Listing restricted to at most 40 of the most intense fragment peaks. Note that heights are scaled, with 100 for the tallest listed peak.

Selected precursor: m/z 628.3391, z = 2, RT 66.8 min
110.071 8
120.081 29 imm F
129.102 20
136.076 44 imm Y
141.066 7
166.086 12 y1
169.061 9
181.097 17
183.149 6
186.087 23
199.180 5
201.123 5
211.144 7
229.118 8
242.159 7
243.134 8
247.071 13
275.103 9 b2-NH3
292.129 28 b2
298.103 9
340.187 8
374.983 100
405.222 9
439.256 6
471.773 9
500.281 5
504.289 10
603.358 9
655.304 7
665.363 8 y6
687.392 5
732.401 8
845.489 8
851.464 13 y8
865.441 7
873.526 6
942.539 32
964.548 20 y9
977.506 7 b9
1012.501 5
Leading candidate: YQISVKGSNLF
How sure: 0.99
Modifications: none | Calculated monoisotopic mass: 1254.6608 Da | Precursor error: +2.2 ppm | Explained intensity: 31% | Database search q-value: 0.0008 | Protein match: Beta-glucuronidase (GUSB, P08236) | Order not shown by the fragments: Y1-Q2, S4-V5, K6-N9

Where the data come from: Taxon: Homo sapiens. The sample: extract: HLA-I bound peptides (immunoprecipitation). Sample preparation did not include digestion with a protease. Spectra were acquired by HCD fragmentation; the instrument was Orbitrap Fusion Lumos.